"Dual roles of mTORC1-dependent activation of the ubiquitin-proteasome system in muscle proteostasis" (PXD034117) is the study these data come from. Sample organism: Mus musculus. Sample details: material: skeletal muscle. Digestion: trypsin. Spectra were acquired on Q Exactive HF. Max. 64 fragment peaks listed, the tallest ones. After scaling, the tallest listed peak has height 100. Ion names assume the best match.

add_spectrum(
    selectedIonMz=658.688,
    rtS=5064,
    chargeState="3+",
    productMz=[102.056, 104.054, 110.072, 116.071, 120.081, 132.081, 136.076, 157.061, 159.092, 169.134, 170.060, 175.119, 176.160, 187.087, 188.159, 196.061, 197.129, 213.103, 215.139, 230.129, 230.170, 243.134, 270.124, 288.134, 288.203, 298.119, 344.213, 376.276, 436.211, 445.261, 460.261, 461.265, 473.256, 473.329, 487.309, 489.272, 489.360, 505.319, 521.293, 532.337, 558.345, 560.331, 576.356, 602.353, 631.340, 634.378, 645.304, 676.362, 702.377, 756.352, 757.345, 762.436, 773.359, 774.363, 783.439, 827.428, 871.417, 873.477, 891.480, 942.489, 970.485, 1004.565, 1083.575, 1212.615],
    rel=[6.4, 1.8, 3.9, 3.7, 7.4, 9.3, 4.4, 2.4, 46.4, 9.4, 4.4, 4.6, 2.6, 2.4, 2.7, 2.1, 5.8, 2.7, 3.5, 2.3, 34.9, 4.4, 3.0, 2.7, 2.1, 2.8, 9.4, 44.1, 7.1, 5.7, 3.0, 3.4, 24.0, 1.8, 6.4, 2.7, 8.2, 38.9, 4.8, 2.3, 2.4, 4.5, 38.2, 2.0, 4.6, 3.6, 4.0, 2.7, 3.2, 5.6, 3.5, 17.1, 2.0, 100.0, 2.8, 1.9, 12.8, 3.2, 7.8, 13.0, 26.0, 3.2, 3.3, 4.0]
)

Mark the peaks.
mz,ion
376.276,y1
505.319,y2
576.356,y3
762.436,y4
891.480,y5
1004.565,y6
344.213,b1
473.256,b2
774.363,b4
871.417,b5
970.485,b6
1083.575,b7
1212.615,b8
487.309,y2-H2O
558.345,y3-H2O
873.477,y5-H2O
756.352,b4-H2O
445.261,a2
631.340,a3
942.489,a6
169.134,int. PV-CO
197.129,int. PV
215.139,int. IE-CO
243.134,int. IE
102.056,immonium E
159.092,immonium W
230.170,intact tag

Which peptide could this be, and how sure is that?
  [TMT6plex]-NEWDPVIEWAEK[TMT6plex] [99%]

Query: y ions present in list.
y1, y2, y3, y4, y5 and y6.